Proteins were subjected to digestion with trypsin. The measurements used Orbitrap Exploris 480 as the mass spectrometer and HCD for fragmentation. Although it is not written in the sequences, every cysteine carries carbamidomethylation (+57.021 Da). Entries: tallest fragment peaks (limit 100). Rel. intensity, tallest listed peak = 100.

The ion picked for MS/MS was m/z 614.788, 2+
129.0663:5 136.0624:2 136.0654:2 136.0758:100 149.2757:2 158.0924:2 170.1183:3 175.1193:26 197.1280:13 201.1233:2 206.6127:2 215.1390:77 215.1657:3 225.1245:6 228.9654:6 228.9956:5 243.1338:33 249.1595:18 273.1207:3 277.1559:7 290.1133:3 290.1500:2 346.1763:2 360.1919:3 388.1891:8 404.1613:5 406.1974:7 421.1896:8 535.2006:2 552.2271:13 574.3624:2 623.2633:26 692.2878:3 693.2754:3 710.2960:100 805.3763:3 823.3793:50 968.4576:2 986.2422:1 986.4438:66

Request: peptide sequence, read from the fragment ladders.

Precursor record: m/z 614.788 | charge 2+ | neutral mass 1227.561 Da.

y ions read from the C-terminal end; the starting point is water plus a proton (19.018):
y1 175.1193: +156.1015 = R
y3 421.1896: +246.0703 = a gap consistent with D + M
y4 552.2271: +131.0375 = M
y5 623.2633: +71.0362 = A
y6 710.2960: +87.0327 = S
y7 823.3793: +113.0833 = L/I
y8 986.4438: +163.0645 = Y
Last y ion to whole peptide (MH+): 242.12 = a gap consistent with E + L/I, or K + N

Here is the b series, read from the N-terminus and starting from a proton (1.007):
b2 243.1338: +242.1265 = a gap consistent with E + L/I, or K + N
b3 406.1974: +163.0636 = Y

Putting the steps together: [gap 242.1265]YLSAM[gap 246.0703]R. This is not a full sequence. Any L could be I.

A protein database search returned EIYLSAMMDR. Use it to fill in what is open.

242.1265: EI, 242.127 by calculation
246.0703: MD, 246.067 by calculation
Its calculated mass is 1227.563 Da, and the precursor gives 1227.561.

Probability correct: 99%
What each peak is:
- immonium Y, 136.0758
- y1-17, 158.0924
- y1, 175.1193
- internal-LS, 201.1233
- a2, 215.1390
- b2-18, 225.1245
- b2, 243.1338
- internal-IY-28, 249.1595
- y2-17, 273.1207
- internal-IY, 277.1559
- b3-18, 388.1891
- y3-17, 404.1613
- b3, 406.1974
- y3, 421.1896
- y4-17, 535.2006
- y4, 552.2271
- y5, 623.2633
- y6-18, 692.2878
- y6-17, 693.2754
- y6, 710.2960
- y7-18, 805.3763
- y7, 823.3793
- y8, 986.4438